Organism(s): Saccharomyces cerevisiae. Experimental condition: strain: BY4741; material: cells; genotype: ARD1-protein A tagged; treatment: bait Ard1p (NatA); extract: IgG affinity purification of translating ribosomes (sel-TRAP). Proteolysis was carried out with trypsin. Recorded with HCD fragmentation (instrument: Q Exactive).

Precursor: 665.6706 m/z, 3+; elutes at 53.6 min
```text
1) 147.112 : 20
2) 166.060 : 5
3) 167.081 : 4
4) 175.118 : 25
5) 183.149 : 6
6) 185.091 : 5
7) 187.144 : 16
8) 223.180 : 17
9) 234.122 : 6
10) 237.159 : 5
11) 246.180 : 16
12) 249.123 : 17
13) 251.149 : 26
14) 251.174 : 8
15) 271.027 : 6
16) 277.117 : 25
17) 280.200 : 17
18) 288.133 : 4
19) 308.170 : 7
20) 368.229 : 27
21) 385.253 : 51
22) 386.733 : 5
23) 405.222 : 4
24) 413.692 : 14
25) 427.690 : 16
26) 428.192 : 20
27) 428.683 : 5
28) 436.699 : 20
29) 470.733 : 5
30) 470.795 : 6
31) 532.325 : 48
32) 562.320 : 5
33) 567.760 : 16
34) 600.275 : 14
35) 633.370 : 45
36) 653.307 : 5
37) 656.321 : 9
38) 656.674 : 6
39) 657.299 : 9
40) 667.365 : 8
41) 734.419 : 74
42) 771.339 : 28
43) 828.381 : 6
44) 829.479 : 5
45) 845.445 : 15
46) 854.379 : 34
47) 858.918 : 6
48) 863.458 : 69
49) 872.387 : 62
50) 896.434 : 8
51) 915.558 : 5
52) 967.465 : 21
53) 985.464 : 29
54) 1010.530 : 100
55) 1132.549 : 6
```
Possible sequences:
* LHGYEGNTLFETTFPIR 0.99
PTMs: none
Error: +0.1 ppm
Cleavages seen: 13 of 16
Protein: Purine nucleoside phosphorylase (PNP1, Q05788)
Order taken from the database: L1-H2, Y4-E5, P15-I16
Peak annotations:
1010.530 y8
734.419 y6
863.458 y7
872.387 b8
385.253 y3
532.325 y4
633.370 y5
854.379 b8-H2O
985.464 b9
771.339 b7
368.229 y3-NH3
251.149 b2
175.118 y1
277.117 int(FE)
967.465 b9-H2O
436.699 b8^2
249.123 int(TF)
427.690 b8-H2O^2
845.445 y7-H2O
600.275 b5
657.299 b6
308.170 b3
1132.549 b10